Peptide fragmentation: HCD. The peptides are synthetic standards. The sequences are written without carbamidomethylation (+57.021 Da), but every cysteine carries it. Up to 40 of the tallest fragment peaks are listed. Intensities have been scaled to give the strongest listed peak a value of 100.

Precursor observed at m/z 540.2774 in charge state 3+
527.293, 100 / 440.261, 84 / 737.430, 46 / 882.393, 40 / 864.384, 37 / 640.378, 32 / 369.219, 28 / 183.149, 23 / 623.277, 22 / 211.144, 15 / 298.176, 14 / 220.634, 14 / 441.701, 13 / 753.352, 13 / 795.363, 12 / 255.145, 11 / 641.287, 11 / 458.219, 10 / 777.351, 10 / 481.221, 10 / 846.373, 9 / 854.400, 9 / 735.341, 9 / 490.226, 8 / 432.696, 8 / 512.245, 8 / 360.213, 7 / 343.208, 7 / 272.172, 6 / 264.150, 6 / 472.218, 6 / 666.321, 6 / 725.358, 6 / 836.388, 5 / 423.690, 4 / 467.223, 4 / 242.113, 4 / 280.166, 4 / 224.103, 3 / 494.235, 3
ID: EPREEPGSPLSPAPR 0.99
PTMs: none; Elemental formula: C69H111N21O24; Explained intensity: 90%; Bonds covered: 9 of 14; Order not fixed by the main ion series: E1-E4, P6-G7, P14-R15
What each peak is:
- 272.17: y2+
- 343.21: y3+
- 440.26: y4+
- 220.63: y4++
- 527.29: y5+
- 264.15: y5++
- 640.38: y6+
- 737.43: y7+
- 369.22: y7++
- 512.25: b4+
- 641.29: b5+
- 795.36: b7+
- 882.39: b8+
- 441.70: b8++
- 490.23: b9++
- 255.15: y2-NH3+
- 360.21: y7-H2O++
- 494.24: b4-H2O+
- 623.28: b5-H2O+
- 777.35: b7-H2O+
- 864.38: b8-H2O+
- 432.70: b8-H2O++
- 481.22: b9-H2O++
- 854.40: a8+
- 183.15: int. PL-CO
- 211.14: int. PL
- 224.10: int. PGS-H2O
- 242.11: int. PGS
- 280.17: int. SPL-H2O
- 298.18: int. SPL
- 666.32: int. PREEPG